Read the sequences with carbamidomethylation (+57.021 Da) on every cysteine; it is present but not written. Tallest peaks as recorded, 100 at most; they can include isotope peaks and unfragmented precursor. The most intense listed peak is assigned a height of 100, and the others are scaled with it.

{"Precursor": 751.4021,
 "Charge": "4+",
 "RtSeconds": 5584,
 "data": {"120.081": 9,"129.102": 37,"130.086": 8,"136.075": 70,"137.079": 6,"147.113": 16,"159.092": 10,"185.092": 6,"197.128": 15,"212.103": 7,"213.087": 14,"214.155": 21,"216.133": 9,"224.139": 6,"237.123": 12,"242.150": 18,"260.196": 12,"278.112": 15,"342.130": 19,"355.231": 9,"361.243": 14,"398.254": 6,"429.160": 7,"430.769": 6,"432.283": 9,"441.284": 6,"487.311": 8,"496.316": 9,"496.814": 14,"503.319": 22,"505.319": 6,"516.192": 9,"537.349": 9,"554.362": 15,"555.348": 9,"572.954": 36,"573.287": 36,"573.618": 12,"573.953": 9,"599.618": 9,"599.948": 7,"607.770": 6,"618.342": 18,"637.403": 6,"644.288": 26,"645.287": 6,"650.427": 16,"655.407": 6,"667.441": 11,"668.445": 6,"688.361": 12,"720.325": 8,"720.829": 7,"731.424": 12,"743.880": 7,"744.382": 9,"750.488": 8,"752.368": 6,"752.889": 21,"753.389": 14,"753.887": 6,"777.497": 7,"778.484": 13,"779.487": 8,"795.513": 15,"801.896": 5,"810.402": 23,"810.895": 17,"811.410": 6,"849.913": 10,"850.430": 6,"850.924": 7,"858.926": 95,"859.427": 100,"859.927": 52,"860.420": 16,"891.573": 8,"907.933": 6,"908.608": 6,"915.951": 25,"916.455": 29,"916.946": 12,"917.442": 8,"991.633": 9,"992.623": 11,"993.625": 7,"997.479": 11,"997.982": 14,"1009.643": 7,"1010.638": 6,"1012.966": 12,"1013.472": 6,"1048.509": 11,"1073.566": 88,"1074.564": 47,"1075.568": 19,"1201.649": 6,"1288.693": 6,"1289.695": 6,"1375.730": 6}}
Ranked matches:
- QLIKAIQLTYNPDESSKPNMIDAATLK (99%)
Matched intensity: 82%
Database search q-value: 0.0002
Taxon: Homo sapiens
Residues the ladder does not order: Q1-L2, K4-A5, D13-E14, P18-M20
Interpreted peaks:
m/z 859.427: y(16)^2 M+1
m/z 858.926: y(16)^2
m/z 1073.566: y(10)
m/z 136.075: immonium Y
m/z 859.927: y(16)^2 M+2
m/z 1074.564: y(10) M+1
m/z 129.102: y(1)-H2O
m/z 573.287: y(16)^3 M+1
m/z 572.954: y(16)^3
m/z 916.455: y(17)^2 M+1
m/z 644.288: int(PDESSK)
m/z 915.951: y(17)^2
m/z 810.402: y(15)^2
m/z 503.319: y(5)
m/z 214.155: a(2)
m/z 342.130: int(PDE)
m/z 1075.568: y(10) M+2
m/z 242.150: b(2)
m/z 618.342: y(6)
m/z 650.427: b(6)-NH3
m/z 147.113: y(1)
m/z 554.362: b(5)
m/z 278.112: int(YN)
m/z 795.513: b(7)
m/z 496.814: b(9)-NH3^2
m/z 997.982: y(18)^2 M+1
m/z 361.243: y(3)
m/z 213.087: int(PD)
m/z 778.484: b(7)-NH3
m/z 260.196: y(2)
m/z 731.424: y(7)
m/z 688.361: y(13)^2
m/z 573.618: y(16)^3 M+2
m/z 667.441: b(6)
m/z 997.479: y(18)^2
m/z 992.623: b(9)-NH3
m/z 849.913: y(16)-H2O^2
m/z 991.633: b(9)-H2O
m/z 537.349: b(5)-NH3
m/z 355.231: b(3)
m/z 573.953: y(16)^3 M+3
m/z 516.192: int(PDESS)
m/z 496.316: b(9)-H2O^2
m/z 432.283: y(4)
m/z 744.382: y(14)-NH3^2
m/z 216.133: int(SK)
m/z 891.573: b(8)-NH3
m/z 779.487: b(7)-NH3 M+1
m/z 130.086: y(1)-NH3
m/z 743.880: y(14)-H2O^2
m/z 1009.643: b(9)
m/z 993.625: b(9)-NH3 M+1
m/z 212.103: int(NP)
m/z 850.924: y(16)-NH3^2 M+1
m/z 777.497: b(7)-H2O
m/z 429.160: int(PDES)
m/z 1010.638: b(9) M+1
m/z 185.092: int(PD-CO)
m/z 1375.730: y(13)
m/z 224.139: b(2)-H2O
m/z 850.430: y(16)-NH3^2
m/z 668.445: b(6) M+1
m/z 1288.693: y(12)
m/z 1289.695: y(12) M+1
m/z 441.284: int(KAIQ)
m/z 1201.649: y(11)
m/z 505.319: b(9)^2
m/z 645.287: int(PDESSK) M+1
m/z 137.079: immonium Y M+1
m/z 908.608: b(8)
m/z 398.254: b(7)^2
m/z 801.896: y(15)-NH3^2

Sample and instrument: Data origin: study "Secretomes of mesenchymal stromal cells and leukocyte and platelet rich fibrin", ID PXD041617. The biological source of the sample is Homo sapiens. Proteolytic enzyme: trypsin. The mass spectrometer used was LTQ Orbitrap Elite, with HCD as the fragmentation method.